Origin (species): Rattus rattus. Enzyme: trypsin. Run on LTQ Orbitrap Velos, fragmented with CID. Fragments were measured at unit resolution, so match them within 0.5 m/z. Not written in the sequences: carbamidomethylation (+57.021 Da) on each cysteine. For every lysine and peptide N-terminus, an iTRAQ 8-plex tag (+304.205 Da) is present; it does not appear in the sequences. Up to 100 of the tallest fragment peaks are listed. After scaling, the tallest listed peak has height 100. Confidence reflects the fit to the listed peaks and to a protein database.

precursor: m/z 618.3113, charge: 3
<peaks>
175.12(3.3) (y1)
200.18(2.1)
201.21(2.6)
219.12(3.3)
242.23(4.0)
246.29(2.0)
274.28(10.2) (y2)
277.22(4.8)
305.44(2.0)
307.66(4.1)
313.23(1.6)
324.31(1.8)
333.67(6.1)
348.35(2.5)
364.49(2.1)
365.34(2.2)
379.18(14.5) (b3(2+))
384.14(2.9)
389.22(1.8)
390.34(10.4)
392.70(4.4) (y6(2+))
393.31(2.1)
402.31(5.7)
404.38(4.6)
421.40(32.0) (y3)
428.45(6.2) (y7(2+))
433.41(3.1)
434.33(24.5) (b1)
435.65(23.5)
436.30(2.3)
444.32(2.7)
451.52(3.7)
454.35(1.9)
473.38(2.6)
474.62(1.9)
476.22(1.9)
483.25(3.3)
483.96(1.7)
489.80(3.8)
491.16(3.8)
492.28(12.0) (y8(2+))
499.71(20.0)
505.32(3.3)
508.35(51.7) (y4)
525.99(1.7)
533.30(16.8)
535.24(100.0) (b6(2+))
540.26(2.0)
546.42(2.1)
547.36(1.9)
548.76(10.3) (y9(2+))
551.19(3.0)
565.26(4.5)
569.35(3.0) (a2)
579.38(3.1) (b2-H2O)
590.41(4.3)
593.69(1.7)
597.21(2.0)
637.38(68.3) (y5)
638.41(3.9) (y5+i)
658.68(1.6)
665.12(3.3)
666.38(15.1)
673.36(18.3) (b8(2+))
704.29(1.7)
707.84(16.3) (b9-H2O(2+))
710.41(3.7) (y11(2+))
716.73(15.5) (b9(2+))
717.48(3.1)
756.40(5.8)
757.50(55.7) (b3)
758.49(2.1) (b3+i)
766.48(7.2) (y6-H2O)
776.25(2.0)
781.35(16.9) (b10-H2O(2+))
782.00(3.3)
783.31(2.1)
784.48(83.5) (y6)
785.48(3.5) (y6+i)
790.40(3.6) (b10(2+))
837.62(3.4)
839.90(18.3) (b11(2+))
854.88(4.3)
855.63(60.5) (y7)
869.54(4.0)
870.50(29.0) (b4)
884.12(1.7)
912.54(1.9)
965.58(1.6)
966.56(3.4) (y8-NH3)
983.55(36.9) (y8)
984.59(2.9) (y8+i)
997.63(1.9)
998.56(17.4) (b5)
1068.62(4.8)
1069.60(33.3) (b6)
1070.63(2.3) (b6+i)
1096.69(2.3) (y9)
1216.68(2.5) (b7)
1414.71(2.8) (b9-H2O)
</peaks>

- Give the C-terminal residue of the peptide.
  Arginine, written R.

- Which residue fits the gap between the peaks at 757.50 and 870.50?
  The peaks are 113.00 apart, matching leucine or isoleucine (L/I) with residue mass 113.08.

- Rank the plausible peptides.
  EYCIQAFESFVR - near certain, 99%